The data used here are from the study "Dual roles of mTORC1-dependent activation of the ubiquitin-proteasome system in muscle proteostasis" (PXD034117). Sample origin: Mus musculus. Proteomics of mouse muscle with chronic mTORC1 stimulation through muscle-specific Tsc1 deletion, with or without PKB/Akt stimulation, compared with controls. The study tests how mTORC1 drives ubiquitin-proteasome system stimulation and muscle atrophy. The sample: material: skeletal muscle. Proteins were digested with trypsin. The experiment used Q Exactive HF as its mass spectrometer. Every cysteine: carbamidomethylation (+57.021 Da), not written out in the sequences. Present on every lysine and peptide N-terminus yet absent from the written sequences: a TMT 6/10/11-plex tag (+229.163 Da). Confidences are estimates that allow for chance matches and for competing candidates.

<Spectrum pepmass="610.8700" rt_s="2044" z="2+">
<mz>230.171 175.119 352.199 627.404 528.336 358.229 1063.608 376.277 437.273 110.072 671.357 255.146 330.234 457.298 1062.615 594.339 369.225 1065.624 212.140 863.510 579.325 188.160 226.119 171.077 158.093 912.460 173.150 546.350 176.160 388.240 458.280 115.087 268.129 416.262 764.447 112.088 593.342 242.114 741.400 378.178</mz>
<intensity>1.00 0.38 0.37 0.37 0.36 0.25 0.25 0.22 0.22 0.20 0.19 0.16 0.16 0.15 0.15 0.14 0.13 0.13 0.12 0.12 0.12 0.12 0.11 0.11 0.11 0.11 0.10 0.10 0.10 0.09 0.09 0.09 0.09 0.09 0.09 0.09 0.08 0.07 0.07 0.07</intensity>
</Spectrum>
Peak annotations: 175.119 = y1 | 369.225 = y3 | 594.339 = y5 | 764.447 = y7 | 863.510 = y8 | 358.229 = b1 | 457.298 = b2 | 528.336 = b3 | 627.404 = b4 | 158.093 = y1-NH3 | 255.146 = y2-NH3 | 352.199 = y3-NH3 | 330.234 = a1 | 112.088 = imm(R-NH3) | 230.171 = whole tag
Suggested sequence: QVAVPQPPR
P(correct): 99%
Other possibilities: none in contention
Modifications: only the fixed ones | Elemental formula: C52[13C]4H94N15[15N]O14 | Mass error: +1.2 ppm | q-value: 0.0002 | Protein: Cardiomyopathy-associated protein 5 (Cmya5, Q70KF4) | Location: 3371-3379 | Organism: Mus musculus | Residues whose order the peaks leave open: P5-Q6